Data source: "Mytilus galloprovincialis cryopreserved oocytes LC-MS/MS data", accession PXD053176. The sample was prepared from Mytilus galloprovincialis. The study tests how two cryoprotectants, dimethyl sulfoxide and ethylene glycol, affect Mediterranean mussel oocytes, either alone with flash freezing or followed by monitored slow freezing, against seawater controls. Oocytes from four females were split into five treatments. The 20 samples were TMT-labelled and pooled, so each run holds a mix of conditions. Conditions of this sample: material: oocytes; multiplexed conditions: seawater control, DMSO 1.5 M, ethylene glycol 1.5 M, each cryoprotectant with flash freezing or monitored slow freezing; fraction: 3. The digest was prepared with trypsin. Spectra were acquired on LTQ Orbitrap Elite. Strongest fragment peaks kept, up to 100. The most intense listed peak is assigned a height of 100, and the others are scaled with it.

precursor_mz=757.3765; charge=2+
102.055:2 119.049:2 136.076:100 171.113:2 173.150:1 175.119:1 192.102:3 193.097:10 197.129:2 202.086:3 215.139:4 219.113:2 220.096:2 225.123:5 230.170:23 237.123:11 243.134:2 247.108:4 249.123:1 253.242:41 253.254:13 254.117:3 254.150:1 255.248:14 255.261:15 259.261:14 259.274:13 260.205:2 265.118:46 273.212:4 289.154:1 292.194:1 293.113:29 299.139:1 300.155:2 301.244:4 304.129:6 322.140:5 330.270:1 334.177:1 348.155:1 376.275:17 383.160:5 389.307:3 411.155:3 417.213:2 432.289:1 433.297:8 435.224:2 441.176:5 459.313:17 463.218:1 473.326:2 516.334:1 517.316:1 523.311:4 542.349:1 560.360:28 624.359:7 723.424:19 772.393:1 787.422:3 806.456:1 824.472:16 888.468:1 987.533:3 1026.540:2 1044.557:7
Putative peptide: YELGYTYTM(+15.99)K(+229.16) (good)
Modifications: oxidation on M9 and a TMT 6/10/11-plex tag on K10; Molecular formula: C67[13C]4H105N12[15N]O21S; Monoisotopic mass: 1512.7373 Da; Mass error: +0.7 ppm; Share of listed intensity explained: 60%; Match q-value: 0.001; Protein: Vitellogenin (MGAL_10B083961, A0A8B6F3S5); Protein positions: 1064-1073; Neutral mass: 1512.738 Da
Explained peaks: y1+ +K(+229.16) 376.275, y2+ +M(+15.99) 523.311, y3+ +T 624.359, y4+ +Y 787.422, y5+ +T 888.468, b2+ +YE 293.113, b4+ +LG 463.218, y2-CH4SO+ 459.313, y3-CH4SO+ 560.360, y4-CH4SO+ 723.424, y5-CH4SO+ 824.472, y6-CH4SO+ 987.533, y7-CH4SO+ 1044.557, a2+ 265.118, a4+ 435.224, int ELG 300.155, int GYT-H2O 304.129, int GYT 322.140, int LGY 334.177, immonium E 102.055, immonium Y 136.076, cleaved tag 230.170